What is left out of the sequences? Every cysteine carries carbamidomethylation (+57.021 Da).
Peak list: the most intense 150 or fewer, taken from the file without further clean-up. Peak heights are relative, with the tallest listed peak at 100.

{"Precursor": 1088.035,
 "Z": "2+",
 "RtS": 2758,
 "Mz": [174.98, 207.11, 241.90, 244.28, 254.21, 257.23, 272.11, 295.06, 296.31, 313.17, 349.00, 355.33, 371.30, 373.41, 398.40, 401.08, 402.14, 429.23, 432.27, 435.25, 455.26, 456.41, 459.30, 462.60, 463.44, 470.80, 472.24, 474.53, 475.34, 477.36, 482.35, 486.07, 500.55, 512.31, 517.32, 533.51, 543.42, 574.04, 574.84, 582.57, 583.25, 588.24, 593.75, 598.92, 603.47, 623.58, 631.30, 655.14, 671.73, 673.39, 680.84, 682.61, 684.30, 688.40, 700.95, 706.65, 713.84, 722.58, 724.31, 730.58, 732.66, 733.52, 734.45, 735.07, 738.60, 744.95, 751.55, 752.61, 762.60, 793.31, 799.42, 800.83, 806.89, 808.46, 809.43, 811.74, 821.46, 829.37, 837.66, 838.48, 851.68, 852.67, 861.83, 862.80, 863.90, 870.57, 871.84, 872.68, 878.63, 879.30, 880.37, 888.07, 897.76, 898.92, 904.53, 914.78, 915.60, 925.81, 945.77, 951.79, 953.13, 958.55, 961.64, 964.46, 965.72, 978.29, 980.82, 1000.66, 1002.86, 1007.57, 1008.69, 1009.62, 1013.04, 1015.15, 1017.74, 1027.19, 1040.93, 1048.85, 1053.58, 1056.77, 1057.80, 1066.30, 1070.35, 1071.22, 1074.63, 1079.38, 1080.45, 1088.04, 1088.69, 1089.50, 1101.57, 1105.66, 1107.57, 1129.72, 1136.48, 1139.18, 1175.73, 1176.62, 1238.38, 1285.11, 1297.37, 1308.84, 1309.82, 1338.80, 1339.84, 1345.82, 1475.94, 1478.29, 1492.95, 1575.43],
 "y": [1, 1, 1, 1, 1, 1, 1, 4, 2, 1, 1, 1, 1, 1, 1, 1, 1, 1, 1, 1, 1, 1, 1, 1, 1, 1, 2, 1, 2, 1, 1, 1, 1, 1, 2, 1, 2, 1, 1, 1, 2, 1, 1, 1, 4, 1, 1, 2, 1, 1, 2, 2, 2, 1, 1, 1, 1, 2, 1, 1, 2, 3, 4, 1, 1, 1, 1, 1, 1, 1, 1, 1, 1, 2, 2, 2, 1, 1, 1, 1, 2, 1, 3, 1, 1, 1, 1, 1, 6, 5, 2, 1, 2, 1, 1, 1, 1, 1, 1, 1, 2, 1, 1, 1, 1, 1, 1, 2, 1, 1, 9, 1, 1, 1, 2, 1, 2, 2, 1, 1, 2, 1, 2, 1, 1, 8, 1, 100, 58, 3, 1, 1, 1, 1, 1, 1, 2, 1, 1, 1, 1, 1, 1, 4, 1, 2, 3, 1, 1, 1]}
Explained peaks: 373.41 a4; 401.08 b4; 474.53 y5; 482.35 b5-H2O; 500.55 b5; 603.47 y6; 682.61 b7-H2O; 837.66 b8; 1000.66 b9; 1017.74 y9; 1074.63 y10; 1079.38 p-H2O^2; 1101.57 b10; 1175.73 y11; 1176.62 y11+i; 1338.80 y12; 1339.84 y12+i; 1475.94 y13
Proposed sequence: SGQQVTVHYTGWLDEGGGKR (almost certain)
Elemental formula: C94H143N29O31; Monoisotopic mass: 2174.0505 Da; Share of listed intensity explained: 9%; Bond coverage: 9 of 19; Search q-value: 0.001; Protein: Peptidyl-prolyl cis-trans isomerase (Mchl_5109, B7KU82); Species: Methylorubrum extorquens; Precursor neutral mass: 2174.055 Da; Residues the ladder does not order: S1-Q4, T6-V7, W12-D14, G16-R20

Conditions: organism=Methylorubrum extorquens PA1. Sample conditions: strain: PA1; material: bacterial cells. For digestion, trypsin was used. Instrument used: Orbitrap Fusion. Fragmentation used: HCD. Fragment masses are of low resolution, good to about 0.5 m/z.